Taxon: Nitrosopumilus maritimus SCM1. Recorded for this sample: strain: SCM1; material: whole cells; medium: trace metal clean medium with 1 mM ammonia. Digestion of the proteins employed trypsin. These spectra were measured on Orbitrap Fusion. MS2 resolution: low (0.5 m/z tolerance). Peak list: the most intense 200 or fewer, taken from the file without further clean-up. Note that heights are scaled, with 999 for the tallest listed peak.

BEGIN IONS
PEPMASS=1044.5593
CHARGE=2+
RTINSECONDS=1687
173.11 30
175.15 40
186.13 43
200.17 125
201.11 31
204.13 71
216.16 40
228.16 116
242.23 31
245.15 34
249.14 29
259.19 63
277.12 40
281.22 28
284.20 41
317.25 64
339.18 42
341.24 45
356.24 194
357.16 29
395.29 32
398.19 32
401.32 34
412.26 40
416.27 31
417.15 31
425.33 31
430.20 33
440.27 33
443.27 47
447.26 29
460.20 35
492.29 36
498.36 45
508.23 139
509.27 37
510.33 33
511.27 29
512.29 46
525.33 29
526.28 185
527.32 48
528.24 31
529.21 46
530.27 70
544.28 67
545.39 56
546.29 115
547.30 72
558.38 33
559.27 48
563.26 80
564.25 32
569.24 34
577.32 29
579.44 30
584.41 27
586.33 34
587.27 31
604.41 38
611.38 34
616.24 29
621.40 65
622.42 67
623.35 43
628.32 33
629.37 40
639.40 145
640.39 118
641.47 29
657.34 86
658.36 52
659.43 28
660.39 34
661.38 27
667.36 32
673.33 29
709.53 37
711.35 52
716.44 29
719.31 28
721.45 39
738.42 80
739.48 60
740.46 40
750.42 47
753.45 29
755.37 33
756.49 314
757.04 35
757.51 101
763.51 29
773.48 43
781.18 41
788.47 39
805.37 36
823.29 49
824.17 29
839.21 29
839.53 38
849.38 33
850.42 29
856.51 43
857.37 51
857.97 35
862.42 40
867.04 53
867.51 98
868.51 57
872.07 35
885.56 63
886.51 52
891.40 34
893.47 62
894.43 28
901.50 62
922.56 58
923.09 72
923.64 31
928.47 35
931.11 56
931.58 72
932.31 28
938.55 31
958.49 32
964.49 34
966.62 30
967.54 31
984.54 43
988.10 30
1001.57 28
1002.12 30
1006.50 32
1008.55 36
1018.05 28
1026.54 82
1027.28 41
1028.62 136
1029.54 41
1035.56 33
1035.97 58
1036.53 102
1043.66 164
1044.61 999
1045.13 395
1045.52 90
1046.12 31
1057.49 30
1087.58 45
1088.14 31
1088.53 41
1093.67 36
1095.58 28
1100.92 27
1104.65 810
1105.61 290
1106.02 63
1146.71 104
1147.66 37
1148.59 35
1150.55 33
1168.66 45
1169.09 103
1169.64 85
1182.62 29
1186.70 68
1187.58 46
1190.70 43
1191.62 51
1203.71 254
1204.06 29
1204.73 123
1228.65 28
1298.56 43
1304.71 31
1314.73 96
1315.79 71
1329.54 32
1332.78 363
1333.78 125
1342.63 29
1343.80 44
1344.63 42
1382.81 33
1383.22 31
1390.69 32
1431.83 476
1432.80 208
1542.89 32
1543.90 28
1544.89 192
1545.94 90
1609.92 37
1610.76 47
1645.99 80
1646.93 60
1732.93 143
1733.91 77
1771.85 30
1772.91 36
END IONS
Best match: NLQSTIVEVPNHPINDLGK
Probability correct: 0.99
Mods: none; Calculated mass: 2087.1011 Da; Precursor mass error: +1.4 ppm; Bond coverage: 13 of 18; Protein: Glutamate--tRNA ligase (gltX, A9A423); Residues: 422-440; Organism: Nitrosopumilus maritimus; Residues the ladder does not order: N1-L2, P10-N11, H12-P13, N15-D16, G18-K19
Peak identities: 200.17 a2; 204.13 y2; 228.16 b2; 317.25 y3; 339.18 b3-NH3; 356.24 b3; 357.16 b3 13C; 425.33 b4-H2O; 443.27 b4; 526.28 b5-H2O; 544.28 b5; 546.29 y5; 629.37 a6; 639.40 b6-H2O; 657.34 b6; 659.43 y6; 738.42 b7-H2O or y7-H2O; 756.49 y7 or b7; 867.51 b8-H2O; 885.56 b8; 893.47 y8; 894.43 y8 13C; 966.62 b9-H2O; 967.54 b9-NH3; 984.54 b9; 1087.58 y10-NH3; 1104.65 y10; 1105.61 y10 13C; 1186.70 y11-NH3; 1187.58 y11-NH3 13C; 1203.71 y11; 1314.73 b12-H2O or y12-H2O; 1332.78 y12; 1333.78 y12 13C; 1431.83 y13; 1432.80 y13 13C; 1542.89 b14; 1543.90 b14 13C; 1544.89 y14; 1545.94 y14 13C; 1645.99 y15; 1646.93 y15 13C; 1732.93 y16; 1733.91 y16 13C